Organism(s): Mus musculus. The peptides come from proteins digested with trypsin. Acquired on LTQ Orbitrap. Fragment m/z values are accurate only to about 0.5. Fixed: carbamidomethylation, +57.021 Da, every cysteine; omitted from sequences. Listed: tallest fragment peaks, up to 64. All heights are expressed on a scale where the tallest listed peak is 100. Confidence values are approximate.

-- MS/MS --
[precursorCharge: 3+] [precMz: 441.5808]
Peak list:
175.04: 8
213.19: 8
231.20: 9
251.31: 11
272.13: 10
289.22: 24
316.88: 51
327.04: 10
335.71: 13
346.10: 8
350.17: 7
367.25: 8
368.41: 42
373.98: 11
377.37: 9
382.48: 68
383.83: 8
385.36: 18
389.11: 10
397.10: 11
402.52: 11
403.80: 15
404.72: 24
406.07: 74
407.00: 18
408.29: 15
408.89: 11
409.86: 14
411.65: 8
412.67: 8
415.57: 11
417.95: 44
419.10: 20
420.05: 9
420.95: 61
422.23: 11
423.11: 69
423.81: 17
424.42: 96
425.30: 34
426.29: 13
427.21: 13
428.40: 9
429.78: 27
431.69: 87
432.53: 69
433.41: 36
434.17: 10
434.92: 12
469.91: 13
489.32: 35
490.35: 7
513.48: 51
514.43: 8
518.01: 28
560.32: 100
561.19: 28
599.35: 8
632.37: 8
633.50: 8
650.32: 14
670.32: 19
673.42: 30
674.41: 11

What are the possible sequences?
VREKHLAAENR
Match confidence: almost certain

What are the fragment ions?
y5 (560.32), y7(2+) (406.07), b6(2+) (382.48), b4 (513.48), b7(2+) (417.95), y4 (489.32), y6 (673.42), y5 iso1 (561.19), b9(2+) (518.01), y2 (289.22), b3 (385.36), y8(2+) (469.91), y6 iso1 (674.41), b5-H2O (632.37), b4 iso1 (514.43), y1 (175.04), b3-H2O (367.25), y4 iso1 (490.35)

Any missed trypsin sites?
Total missed: 2 (after R2 and K4).

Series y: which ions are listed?
y1, y2, y4, y5, y6, y7 and y8.

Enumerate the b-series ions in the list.
b3, b4, b6, b7 and b9.

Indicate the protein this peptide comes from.
Myosin-9 (Myh9, Q8VDD5), residues 857 to 867.